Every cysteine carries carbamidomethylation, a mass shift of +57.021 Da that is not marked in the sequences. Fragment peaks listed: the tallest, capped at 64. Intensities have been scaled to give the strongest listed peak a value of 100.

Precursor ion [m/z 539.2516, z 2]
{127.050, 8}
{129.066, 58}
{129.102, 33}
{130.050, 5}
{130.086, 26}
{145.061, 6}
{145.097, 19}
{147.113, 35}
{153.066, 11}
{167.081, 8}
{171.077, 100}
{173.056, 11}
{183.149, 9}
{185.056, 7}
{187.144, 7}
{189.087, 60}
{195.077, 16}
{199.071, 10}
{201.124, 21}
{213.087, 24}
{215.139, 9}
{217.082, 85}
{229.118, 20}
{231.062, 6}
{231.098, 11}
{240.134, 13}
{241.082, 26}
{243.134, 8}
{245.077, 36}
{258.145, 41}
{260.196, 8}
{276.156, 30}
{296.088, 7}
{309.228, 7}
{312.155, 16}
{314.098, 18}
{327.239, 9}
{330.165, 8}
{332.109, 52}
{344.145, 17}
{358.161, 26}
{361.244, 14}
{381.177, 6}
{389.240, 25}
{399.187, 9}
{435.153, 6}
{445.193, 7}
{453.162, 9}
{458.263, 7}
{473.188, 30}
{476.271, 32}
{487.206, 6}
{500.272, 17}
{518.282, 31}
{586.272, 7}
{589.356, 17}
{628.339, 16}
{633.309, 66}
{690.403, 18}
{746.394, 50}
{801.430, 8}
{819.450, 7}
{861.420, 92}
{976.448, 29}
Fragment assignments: 147.113 -> y1, 276.156 -> y2, 389.240 -> y3, 518.282 -> y4, 633.309 -> y5, 746.394 -> y6, 861.420 -> y7, 976.448 -> y8, 217.082 -> b2, 332.109 -> b3, 445.193 -> b4, 129.102 -> y1-H2O, 130.086 -> y1-NH3, 258.145 -> y2-H2O, 500.272 -> y4-H2O, 199.071 -> b2-H2O, 314.098 -> b3-H2O, 189.087 -> a2, 201.124 -> internal DL-CO, 215.139 -> internal EI-CO, 229.118 -> internal DL, 231.062 -> internal DD, 243.134 -> internal EI, 245.077 -> internal DE, 344.145 -> internal DDL, 358.161 -> internal LDE, 473.188 -> internal DLDE, 487.206 -> internal DEIE
Matches:
- TDDLDEIEK, probability 0.99
Modifications: none
Elemental formula: C44H72N10O21
Theoretical neutral mass: 1076.4873 Da
Mass error: +1.2 ppm
Cleavages seen: 8 of 8
Observed mass: 1076.489 Da
Further peaks fit a co-eluting peptide: EEETLDTIK (2+), giving 260.196 -> y2, 361.244 -> y3, 476.271 -> y4, 589.356 -> y5, 690.403 -> y6, 819.450 -> y7

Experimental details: The sample analysed here came from Homo sapiens. MS/MS fragmentation: HCD.